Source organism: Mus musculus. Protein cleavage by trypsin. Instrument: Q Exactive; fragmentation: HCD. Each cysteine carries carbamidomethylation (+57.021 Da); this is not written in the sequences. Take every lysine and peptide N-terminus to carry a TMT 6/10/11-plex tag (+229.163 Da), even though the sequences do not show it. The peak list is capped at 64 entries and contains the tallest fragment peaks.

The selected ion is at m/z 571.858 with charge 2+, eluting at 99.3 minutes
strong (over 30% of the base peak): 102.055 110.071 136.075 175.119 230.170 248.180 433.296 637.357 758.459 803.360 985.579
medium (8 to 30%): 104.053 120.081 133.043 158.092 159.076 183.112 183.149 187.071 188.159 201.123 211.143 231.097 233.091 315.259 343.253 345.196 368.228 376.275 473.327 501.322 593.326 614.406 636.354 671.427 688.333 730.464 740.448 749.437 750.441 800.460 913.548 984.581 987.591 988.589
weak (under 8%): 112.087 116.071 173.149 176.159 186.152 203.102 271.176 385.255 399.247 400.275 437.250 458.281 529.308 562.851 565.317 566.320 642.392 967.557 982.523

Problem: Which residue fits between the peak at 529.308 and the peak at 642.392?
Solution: The interval measures 113.084 and matches leucine or isoleucine (L/I), residue mass 113.084.

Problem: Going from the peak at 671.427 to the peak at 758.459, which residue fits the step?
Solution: Gap 87.032: serine (S), residue mass 87.032.

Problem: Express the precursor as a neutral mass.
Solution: The expression (m/z − 1.00728) × 2 evaluates to 1141.701 Da.

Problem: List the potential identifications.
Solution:
  LGTLGSPLR: 99%

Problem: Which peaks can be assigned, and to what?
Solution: [(175.119, "y1"), (385.255, "y3"), (529.308, "y5"), (642.392, "y6"), (800.460, "y8"), (343.253, "b1"), (400.275, "b2"), (501.322, "b3"), (614.406, "b4"), (671.427, "b5"), (758.459, "b6"), (158.092, "y1-NH3"), (271.176, "y2-NH3"), (368.228, "y3-NH3"), (740.448, "b6-H2O"), (315.259, "a1"), (473.327, "a3"), (730.464, "a6"), (562.851, "p-H2O++"), (112.087, "imm(R-NH3)"), (230.170, "whole tag")]

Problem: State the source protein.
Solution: Polypeptide N-acetylgalactosaminyltransferase 10 (Galnt10, Q6P9S7), residues 476 to 484.

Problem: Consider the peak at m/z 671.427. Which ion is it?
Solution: m/z 671.427 is identified as b5, representing the first 5 residues (LGTLG), charge 1+.

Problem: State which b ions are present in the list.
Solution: b1, b2, b3, b4, b5 and b6.

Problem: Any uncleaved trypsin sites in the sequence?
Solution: No site was missed.